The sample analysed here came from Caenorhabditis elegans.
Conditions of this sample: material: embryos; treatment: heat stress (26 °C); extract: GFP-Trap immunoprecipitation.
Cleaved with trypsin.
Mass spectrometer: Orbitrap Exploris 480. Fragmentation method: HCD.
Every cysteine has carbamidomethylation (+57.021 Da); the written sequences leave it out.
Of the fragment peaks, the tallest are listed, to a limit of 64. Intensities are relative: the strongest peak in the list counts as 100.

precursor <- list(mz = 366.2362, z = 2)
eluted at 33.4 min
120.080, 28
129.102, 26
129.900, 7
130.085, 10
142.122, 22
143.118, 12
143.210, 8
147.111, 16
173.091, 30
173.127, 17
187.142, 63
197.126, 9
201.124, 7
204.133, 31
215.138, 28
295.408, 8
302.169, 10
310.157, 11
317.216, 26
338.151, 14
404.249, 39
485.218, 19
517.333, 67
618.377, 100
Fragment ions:
147.111  y1 +K
204.133  y2 +G
317.216  y3 +L
404.249  y4 +S
517.333  y5 +L
618.377  y6 +T
215.138  b2 +IT
129.102  y1-H2O
130.085  y1-NH3
197.126  b2-H2O
187.142  a2
173.127  internal LS-CO
201.124  internal LS
302.169  internal TLS
Best match: ITLSLGK, probability 80%; LTLSLGK, probability 20%